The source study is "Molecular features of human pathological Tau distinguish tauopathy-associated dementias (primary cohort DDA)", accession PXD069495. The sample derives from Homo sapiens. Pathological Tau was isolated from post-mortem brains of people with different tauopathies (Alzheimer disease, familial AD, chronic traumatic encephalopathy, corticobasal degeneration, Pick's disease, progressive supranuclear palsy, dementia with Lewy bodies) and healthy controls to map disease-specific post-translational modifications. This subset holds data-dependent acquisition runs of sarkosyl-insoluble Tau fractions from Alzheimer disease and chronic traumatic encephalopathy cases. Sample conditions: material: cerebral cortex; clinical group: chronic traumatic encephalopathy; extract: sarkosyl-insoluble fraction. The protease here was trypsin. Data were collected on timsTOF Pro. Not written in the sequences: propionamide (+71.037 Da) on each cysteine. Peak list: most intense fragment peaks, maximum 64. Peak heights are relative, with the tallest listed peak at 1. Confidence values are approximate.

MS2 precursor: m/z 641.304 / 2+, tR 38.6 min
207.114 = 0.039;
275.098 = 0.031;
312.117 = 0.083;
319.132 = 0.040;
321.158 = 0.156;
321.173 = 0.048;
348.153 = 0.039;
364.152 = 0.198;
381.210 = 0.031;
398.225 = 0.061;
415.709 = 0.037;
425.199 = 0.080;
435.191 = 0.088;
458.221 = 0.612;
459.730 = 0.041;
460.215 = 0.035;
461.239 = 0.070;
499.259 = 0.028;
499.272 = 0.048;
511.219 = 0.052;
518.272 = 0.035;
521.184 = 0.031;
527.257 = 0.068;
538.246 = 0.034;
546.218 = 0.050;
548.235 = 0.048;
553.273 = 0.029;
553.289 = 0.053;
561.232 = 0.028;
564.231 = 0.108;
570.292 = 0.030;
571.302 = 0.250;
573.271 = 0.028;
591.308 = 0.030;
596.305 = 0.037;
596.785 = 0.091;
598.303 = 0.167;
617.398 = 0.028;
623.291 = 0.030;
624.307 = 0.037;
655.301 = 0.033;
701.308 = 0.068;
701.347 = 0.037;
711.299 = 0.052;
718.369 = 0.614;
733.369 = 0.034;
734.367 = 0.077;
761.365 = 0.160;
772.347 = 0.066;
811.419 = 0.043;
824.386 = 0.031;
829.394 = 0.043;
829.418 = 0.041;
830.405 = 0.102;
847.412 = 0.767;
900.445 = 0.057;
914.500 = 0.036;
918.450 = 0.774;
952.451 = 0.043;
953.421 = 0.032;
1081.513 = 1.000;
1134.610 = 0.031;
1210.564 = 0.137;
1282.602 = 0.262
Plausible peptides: {"AEYAEFLHCK": "99%"}
Matched intensity: 71%; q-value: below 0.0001; Protein match: Dynamin-3 (DNM3, Q9UQ16); Location: 78-87
Annotated peaks: 321.158 y2; 458.221 y3; 571.302 y4; 718.369 y5; 847.412 y6; 918.450 y7; 459.730 y7++; 1081.513 y8; 1210.564 y9; 364.152 b3; 435.191 b4; 564.231 b5; 711.299 b6; 824.386 b7; 553.289 y4-H2O; 701.347 y5-NH3; 829.394 y6-H2O; 900.445 y7-H2O; 596.785 y9-H2O++; 546.218 b5-H2O; 348.153 internal AEF; 425.199 internal LHC; 461.239 internal AEFL; 511.219 internal YAEF